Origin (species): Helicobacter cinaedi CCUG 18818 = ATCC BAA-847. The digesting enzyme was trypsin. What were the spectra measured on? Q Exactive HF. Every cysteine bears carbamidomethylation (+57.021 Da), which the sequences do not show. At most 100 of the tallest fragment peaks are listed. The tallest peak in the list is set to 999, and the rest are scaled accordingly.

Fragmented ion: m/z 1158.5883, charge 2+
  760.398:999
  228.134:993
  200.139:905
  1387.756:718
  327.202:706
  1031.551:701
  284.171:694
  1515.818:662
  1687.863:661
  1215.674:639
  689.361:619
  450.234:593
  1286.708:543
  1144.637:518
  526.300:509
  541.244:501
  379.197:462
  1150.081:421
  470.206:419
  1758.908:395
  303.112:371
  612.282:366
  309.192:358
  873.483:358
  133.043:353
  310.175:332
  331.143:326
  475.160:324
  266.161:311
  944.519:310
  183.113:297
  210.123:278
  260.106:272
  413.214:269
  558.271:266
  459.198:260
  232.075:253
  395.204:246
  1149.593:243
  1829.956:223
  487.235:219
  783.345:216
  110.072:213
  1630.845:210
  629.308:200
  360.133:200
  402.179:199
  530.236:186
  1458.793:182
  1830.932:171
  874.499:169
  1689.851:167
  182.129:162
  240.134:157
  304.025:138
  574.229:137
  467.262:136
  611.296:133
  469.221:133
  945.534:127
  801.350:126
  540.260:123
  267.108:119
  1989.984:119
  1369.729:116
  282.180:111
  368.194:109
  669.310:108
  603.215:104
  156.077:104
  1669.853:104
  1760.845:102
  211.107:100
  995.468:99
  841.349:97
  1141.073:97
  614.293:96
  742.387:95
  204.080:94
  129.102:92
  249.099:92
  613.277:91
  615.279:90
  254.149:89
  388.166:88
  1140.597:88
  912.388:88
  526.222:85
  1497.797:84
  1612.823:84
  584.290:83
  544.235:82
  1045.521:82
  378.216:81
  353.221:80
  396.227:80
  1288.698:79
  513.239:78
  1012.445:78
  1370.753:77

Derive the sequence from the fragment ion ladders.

The precursor ion (m/z 1158.5883, charge 2+) has a neutral mass of 2315.162 Da.

y-ion ladder, read starting at the C-terminus, from H2O plus a proton (19.018):
y2 284.171: +265.153 = possibly H + K
y3 413.214: +129.043 = E
y4 526.300: +113.086 = L/I
y5 689.361: +163.061 = Y
y6 760.398: +71.037 = A
y7 873.483: +113.085 = L/I
y8 944.519: +71.036 = A
y9 1031.551: +87.032 = S
y10 1144.637: +113.086 = L/I
y11 1215.674: +71.037 = A
y12 1286.708: +71.034 = A
y13 1387.756: +101.048 = T
y14 1458.793: +71.037 = A
y15 1515.818: +57.025 = G
y16 1630.845: +115.027 = D
y17 1687.863: +57.018 = G
y18 1758.908: +71.045 = A
y20 1989.984: +231.076 = possibly A + C(+57.02)
From the final y ion to the full peptide (MH+): 326.19 = a gap that this step does not resolve

Starting from a proton (1.007), the b series reads from the N-terminus:
b2 228.134: +227.127 = possibly A + R, or L/I + N, or Q + V
b3 327.202: +99.068 = V
b4 487.235: +160.033 = C(+57.02)
b5 558.271: +71.036 = A
b6 629.308: +71.037 = A
b8 801.350: +172.042 = possibly D + G

Combined: (227.127 Da)VCAAGDGATAALSALAYLE(265.153 Da). These steps give only the mass of each gap. I and L are not distinguished.

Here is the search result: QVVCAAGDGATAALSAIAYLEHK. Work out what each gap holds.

Gap 227.127 -> QV (227.127)
Gap 265.153 -> HK (265.154)
The peptide's calculated mass is 2315.158 Da.

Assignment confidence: 0.99
Labelled peaks: 284.171 (y2); 413.214 (y3); 526.300 (y4); 689.361 (y5); 760.398 (y6); 873.483 (y7); 944.519 (y8); 1031.551 (y9); 1144.637 (y10); 1215.674 (y11); 1286.708 (y12); 1387.756 (y13); 1458.793 (y14); 1515.818 (y15); 1630.845 (y16); 1687.863 (y17); 1758.908 (y18); 1989.984 (y20); 228.134 (b2); 327.202 (b3); 487.235 (b4); 558.271 (b5); 629.308 (b6); 801.350 (b8); 129.102 (y1-H2O); 266.161 (y2-H2O); 395.204 (y3-H2O); 742.387 (y6-H2O); 1497.797 (y15-H2O); 1612.823 (y16-H2O); 1669.853 (y17-H2O); 210.123 (b2-H2O); 211.107 (b2-NH3); 309.192 (b3-H2O); 310.175 (b3-NH3); 469.221 (b4-H2O); 470.206 (b4-NH3); 540.260 (b5-H2O); 541.244 (b5-NH3); 611.296 (b6-H2O); 612.282 (b6-NH3); 783.345 (b8-H2O); 841.349 (b9-NH3); 912.388 (b10-NH3); 1012.445 (b11-H2O); 200.139 (a2); 1150.081 (precursor-NH3 2+); 204.080 (int CA-CO); 232.075 (int CA); 249.099 (int EH-H2O); 260.106 (int VC); 267.108 (int EH); 303.112 (int CAA); 331.143 (int VCA); 360.133 (int CAAG); 402.179 (int VCAA); 110.072 (immonium H); 133.043 (immonium C(cam))